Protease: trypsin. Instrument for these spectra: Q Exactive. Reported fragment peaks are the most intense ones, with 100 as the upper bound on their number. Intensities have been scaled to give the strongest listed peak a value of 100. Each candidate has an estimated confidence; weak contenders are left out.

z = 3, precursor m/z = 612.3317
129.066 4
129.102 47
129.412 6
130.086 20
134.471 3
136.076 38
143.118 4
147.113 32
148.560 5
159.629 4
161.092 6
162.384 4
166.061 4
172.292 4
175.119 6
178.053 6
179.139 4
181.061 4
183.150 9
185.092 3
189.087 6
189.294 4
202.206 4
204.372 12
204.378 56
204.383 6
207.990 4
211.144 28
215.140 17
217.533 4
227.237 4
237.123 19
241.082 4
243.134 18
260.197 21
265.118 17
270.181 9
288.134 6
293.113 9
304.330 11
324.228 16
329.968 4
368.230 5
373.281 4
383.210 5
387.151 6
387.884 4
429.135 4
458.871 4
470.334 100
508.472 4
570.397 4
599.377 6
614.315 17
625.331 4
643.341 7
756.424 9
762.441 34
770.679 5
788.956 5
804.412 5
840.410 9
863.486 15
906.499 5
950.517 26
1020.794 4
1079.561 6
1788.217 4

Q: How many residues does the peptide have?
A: The peptide is 15 residues long.

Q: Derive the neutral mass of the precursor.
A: (m/z − 1.00728) × 3 = 1833.973 Da.

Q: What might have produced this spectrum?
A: KKQEELESTYEPLLK
Match probability: 0.99

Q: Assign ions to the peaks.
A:
y1 147.113
y2 260.197
y3 373.281
y4 470.334
y5 599.377
y6 762.441
y7 863.486
y8 950.517
y9 1079.561
b2++ 129.102
b5 643.341
b6 756.424
y1-NH3 130.086
b3-NH3 368.230
b5-H2O 625.331
internal ST-CO 161.092
internal PL-CO 183.150
internal ST 189.087
internal PL 211.144
internal EL-CO 215.140
internal TY-CO 237.123
internal EL 243.134
internal TY 265.118
internal YE 293.113
internal PLL 324.228
internal QEE 387.151
imm(Y) 136.076

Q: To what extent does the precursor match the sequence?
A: The m/z calculates to 612.3314, so the error is +0.5 ppm.

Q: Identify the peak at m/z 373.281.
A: The ion at m/z 373.281 is y3, corresponding to the last 3 residues (LLK), charge 1+.

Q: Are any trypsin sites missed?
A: Yes, 2: after K1 and K2.